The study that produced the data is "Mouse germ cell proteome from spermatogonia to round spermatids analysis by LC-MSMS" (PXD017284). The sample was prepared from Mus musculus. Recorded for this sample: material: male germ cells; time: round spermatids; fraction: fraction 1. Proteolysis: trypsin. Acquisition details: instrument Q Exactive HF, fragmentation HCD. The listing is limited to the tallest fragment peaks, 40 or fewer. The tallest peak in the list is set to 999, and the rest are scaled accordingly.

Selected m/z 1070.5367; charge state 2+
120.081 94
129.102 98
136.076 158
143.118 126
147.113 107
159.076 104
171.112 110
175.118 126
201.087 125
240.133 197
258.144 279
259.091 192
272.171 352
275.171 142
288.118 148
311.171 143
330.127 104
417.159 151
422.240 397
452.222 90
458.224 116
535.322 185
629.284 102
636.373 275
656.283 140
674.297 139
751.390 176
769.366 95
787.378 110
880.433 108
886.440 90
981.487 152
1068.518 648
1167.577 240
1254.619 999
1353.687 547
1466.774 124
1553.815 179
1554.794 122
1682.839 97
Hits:
#1 GLSAEESLVSVSTEDTLFQK 0.99
PTMs: none
Formula: C92H150N22O36
Theoretical neutral mass: 2139.0583 Da
Error: +0.3 ppm
Matched intensity: 88%
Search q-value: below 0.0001
Protein match: Cilia- and flagella-associated protein 251 (Cfap251, E9Q743)
Taxon: Mus musculus
Measured neutral mass: 2139.059 Da
Order taken from the database: G1-L2, A4-E5
Ion assignments:
ion	m/z
immonium F	120.081
y1-H2O	129.102
a2	143.118
y1	147.113
SA internal	159.076
b2	171.112
AE internal	201.087
b3-H2O	240.133
b3	258.144
EE internal	259.091
y2	275.171
SAE internal	288.118
b4-H2O	311.171
AEE internal	330.127
SAEE internal	417.159
y3	422.240
b5	458.224
y4	535.322
y5	636.373
b7-H2O	656.283
b7	674.297
y6	751.390
b8-H2O	769.366
b8	787.378
y7	880.433
b9	886.440
y8	981.487
y9	1068.518
y10	1167.577
y11	1254.619
y12	1353.687
y13	1466.774
y14	1553.815
y15	1682.839